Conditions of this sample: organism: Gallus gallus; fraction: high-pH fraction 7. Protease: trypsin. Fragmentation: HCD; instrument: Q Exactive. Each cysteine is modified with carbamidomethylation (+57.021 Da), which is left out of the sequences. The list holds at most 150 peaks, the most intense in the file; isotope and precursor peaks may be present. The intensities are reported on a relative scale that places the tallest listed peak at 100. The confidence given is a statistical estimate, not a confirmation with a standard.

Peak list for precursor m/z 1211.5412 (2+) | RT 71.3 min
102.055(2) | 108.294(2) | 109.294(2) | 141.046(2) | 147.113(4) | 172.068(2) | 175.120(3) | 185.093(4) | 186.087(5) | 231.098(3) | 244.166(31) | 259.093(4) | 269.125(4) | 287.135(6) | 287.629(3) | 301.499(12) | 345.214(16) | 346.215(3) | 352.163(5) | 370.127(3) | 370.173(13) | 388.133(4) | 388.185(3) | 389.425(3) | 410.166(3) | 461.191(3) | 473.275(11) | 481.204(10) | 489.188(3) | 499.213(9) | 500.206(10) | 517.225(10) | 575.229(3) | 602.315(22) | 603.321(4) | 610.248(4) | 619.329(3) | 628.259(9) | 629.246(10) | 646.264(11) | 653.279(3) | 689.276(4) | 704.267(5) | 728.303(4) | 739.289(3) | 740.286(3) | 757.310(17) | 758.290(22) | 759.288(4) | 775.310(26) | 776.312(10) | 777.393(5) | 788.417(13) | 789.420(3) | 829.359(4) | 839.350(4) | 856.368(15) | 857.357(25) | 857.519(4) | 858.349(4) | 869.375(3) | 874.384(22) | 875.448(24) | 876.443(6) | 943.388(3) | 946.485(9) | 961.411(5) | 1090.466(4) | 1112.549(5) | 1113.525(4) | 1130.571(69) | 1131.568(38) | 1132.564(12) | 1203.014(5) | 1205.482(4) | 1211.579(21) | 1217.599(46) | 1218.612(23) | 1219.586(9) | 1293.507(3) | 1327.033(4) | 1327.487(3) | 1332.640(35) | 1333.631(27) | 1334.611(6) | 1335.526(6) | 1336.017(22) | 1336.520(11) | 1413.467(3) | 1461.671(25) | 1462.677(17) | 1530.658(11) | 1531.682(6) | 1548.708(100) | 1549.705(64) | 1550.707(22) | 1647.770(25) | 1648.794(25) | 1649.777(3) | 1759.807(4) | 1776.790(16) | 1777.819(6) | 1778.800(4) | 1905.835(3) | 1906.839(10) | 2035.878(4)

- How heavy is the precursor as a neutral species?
  With 1.00728 as the proton mass, (m/z − 1.00728) × 2 = 2421.068 Da.

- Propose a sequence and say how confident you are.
  ANTTEEEVSEDSPSASSVEQTPK (secure, 99%)

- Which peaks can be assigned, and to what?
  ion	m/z
y(15)	1548.708
y(11)	1130.571
y(15) isotope	1549.705
y(12)	1217.599
y(11) isotope	1131.568
y(13)	1332.640
y(2)	244.166
b(7)	775.310
y(16)	1647.770
y(14)	1461.671
b(8)-NH3	857.357
y(8)	875.448
y(12) isotope	1218.612
y(5)	602.315
b(7)-NH3	758.290
b(8)	874.384
y(15) 2nd isotope	1550.707
b(7)-H2O	757.310
y(14) isotope	1462.677
y(3)	345.214
b(8)-H2O	856.368
y(7)	788.417
b(4)-H2O	370.173
y(11) 2nd isotope	1132.564
y(4)	473.275
b(6)	646.264
b(6)-NH3	629.246
b(5)	517.225
b(7) isotope	776.312
b(5)-NH3	500.206
b(5)-H2O	499.213
b(6)-H2O	628.259
y(9)	946.485
b(3)	287.135
y(8) isotope	876.443
y(15)-NH3	1531.682
b(2)	186.087
y(11)-H2O	1112.549
precursor-NH3^2+	1203.014
b(9)	961.411
int EEE	388.133
y(1)	147.113
b(7)-NH3 isotope	759.288
y(5) isotope	603.321
int EE	259.093
y(17)-NH3	1759.807
b(3)-H2O	269.125
b(11)	1205.482
int SP	185.093
b(10)	1090.466
y(7) isotope	789.420
int TTEE	461.191
y(18)	1905.835
b(4)	388.185
int EEE-H2O	370.127
y(3) isotope	346.215
int TE	231.098
E immonium	102.055

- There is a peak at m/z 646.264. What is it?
  The annotation at m/z 646.264 is b(6), which stands for the first 6 residues (ANTTEE), charge 1+.

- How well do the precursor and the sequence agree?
  Against the calculated m/z of 1211.5406, the error is +0.5 ppm.

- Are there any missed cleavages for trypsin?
  No.

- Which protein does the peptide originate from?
  Cyclin-dependent kinase inhibitor 1B (CDKN1B, A0A8V0ZMY3, Gallus gallus), residues 167 to 189; it is shared, with other genes numbering 1.